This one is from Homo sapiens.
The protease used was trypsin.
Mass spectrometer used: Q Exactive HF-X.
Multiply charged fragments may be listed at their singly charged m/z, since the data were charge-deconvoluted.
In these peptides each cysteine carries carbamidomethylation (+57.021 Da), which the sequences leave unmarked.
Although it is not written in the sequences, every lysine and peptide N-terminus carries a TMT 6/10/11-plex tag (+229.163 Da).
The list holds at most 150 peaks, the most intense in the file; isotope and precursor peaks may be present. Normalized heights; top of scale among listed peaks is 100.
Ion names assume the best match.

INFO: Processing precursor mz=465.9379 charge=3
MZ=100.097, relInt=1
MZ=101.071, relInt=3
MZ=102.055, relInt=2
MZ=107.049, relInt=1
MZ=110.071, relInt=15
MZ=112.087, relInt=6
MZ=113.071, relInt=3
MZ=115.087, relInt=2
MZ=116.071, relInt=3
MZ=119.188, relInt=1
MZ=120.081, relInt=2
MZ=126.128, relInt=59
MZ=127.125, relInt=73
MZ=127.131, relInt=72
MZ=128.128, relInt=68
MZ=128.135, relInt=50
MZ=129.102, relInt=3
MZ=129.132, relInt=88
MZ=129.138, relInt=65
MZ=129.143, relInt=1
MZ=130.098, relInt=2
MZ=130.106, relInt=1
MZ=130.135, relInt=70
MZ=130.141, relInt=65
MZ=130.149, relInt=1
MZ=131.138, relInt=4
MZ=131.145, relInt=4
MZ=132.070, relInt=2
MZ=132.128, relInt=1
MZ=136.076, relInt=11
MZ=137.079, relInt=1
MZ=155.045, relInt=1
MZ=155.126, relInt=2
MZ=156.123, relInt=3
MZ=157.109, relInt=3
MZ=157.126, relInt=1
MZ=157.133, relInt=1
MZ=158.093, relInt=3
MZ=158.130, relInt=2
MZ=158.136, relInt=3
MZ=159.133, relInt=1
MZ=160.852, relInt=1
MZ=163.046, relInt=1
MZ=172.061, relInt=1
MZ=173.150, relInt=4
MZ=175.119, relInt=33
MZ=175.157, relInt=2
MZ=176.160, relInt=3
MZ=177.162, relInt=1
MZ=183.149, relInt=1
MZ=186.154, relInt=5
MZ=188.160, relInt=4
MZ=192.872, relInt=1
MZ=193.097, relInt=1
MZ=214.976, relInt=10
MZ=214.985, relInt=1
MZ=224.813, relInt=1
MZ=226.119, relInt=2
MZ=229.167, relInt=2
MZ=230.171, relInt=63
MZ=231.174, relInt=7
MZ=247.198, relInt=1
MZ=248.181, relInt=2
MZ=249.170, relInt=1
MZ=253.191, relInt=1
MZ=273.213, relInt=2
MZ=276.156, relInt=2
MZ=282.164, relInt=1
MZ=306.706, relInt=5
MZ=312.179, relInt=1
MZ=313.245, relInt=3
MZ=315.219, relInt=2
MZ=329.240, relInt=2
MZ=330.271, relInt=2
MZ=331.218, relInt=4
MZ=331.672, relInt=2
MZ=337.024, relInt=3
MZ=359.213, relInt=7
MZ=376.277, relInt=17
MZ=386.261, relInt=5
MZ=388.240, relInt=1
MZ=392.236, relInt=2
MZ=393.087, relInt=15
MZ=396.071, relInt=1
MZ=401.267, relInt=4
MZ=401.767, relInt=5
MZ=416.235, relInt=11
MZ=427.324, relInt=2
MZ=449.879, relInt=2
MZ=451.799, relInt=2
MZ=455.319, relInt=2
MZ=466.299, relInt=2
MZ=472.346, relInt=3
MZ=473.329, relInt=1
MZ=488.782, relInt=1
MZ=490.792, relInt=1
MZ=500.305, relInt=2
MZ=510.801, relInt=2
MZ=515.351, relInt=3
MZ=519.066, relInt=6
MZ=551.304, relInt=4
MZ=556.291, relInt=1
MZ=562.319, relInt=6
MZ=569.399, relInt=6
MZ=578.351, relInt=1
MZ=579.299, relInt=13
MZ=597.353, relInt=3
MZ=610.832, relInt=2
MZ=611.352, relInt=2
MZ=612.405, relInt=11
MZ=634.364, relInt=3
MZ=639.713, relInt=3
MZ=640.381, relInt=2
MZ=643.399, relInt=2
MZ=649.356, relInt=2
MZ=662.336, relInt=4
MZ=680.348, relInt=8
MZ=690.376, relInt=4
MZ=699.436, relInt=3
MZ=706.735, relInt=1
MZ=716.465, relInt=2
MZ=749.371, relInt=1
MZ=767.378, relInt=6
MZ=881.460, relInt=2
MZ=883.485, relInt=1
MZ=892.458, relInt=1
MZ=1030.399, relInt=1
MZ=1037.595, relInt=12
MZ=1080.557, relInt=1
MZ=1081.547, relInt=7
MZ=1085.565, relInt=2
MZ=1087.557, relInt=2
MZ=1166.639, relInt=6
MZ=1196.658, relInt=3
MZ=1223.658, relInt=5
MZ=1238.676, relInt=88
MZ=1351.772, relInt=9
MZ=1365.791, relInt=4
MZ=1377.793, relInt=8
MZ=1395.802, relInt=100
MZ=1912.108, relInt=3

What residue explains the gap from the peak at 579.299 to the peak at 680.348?
The separation is 101.049, consistent with threonine (T) at residue mass 101.048.

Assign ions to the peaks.
mz,ion
175.119,y1
315.219,y3++
716.465,y4
490.792,y6++
1037.595,y7
359.213,b1
416.235,b2
579.299,b3
680.348,b4
767.378,b5
611.352,b7++
157.109,y1-H2O
158.093,y1-NH3
515.351,y2-NH3
612.405,y3-NH3
306.706,y3-NH3++
699.436,y4-NH3
662.336,b4-H2O
749.371,b5-H2O
331.218,a1
388.240,a2
551.304,a3
1395.802,p
643.399,int(TSPK)
102.055,E immonium
112.087,R-NH3 immonium
136.076,Y immonium
230.171,cleaved tag
126.128,reporter ion
127.125,reporter ion
127.131,reporter ion
128.128,reporter ion
128.135,reporter ion
129.132,reporter ion
129.138,reporter ion
129.143,reporter ion
130.135,reporter ion
130.141,reporter ion
131.138,reporter ion
131.145,reporter ion
137.079,Y immonium isotope
231.174,cleaved tag isotope

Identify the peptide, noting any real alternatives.
EGYTSPKR
Reliability: 0.99
Could also be: -

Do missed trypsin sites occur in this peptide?
Missed cleavages: 1; C-terminal to K7.